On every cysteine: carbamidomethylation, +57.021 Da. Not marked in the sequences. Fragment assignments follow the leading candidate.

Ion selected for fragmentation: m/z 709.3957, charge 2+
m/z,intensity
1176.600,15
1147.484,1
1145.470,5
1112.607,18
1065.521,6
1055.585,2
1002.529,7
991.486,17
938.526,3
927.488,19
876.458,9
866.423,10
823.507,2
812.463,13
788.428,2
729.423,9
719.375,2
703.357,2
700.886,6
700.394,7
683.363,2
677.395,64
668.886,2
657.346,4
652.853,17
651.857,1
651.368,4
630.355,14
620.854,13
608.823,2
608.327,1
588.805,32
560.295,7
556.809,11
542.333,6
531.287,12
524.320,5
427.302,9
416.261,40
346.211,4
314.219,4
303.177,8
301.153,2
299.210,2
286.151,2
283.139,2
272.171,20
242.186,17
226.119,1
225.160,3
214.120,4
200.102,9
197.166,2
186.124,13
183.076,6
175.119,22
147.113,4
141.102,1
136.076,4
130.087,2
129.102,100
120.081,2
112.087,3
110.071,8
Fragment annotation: 175.119 (y1) | 303.177 (y2) | 416.261 (y3) | 531.287 (y4) | 630.355 (y5) | 729.423 (y6) | 876.458 (y7) | 991.486 (y8) | 560.295 (y9^2) | 1176.600 (y10) | 588.805 (y10^2) | 652.853 (y11^2) | 242.186 (b2) | 299.210 (b3) | 427.302 (b4) | 542.333 (b5) | 788.428 (b7) | 1002.529 (b9) | 286.151 (y2-NH3) | 812.463 (y7-CH4SO) | 927.488 (y8-CH4SO) | 1055.585 (y9-CH4SO) | 1112.607 (y10-CH4SO) | 556.809 (y10-CH4SO^2) | 620.854 (y11-CH4SO^2) | 225.160 (b2-NH3) | 524.320 (b5-H2O) | 823.507 (b8-CH4SO) | 938.526 (b9-CH4SO) | 677.395 (precursor-CH4SO^2) | 700.394 (precursor-H2O^2) | 700.886 (precursor-NH3^2) | 186.124 (KG internal) | 301.153 (GKD internal) | 314.219 (KGK internal) | 112.087 (imm R-NH3)
Sequences that fit:
1. LKGKDM[Oxidation]VVDIQR 0.99
Modified residues: oxidation on M6
Error: +0.7 ppm
Share of listed intensity explained: 67%
Organism: Homo sapiens
Order not fixed by the main ion series: none

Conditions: Source organism: Homo sapiens. Conditions of this sample: strain: primary erythroid progenitor (CFU-E) cells; material: whole cell lysate; clinical group: healthy donor; treatment: unstimulated, growth factor deprived; method: label-free LC-MS/MS, Q Exactive. The sample was digested using trypsin. Dissociation method: HCD.